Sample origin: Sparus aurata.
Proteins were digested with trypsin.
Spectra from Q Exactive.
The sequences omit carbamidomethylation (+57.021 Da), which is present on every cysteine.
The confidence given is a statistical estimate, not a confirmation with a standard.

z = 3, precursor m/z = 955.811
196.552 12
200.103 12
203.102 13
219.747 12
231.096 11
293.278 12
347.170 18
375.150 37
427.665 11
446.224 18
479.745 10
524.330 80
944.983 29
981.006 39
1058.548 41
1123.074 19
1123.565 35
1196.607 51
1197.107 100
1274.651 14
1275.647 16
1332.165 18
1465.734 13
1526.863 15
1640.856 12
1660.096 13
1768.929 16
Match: TTDGVFEGVAIGGDRYPGSVFTDHVLR (prob. 90%)
Modifications: none; Calculated monoisotopic mass: 2864.4093 Da; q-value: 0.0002; Protein match: ATP-citrate synthase (ACLY, A0A671XM43); Location: 679-705; Neutral mass: 2864.411 Da
What each peak is:
203.102 → b2
375.150 → b4
524.330 → y4
944.983 → y17++
1058.548 → y20++
1123.074 → y21++
1196.607 → y22++
1197.107 → y22++ iso1
1274.651 → y24++
1332.165 → y25++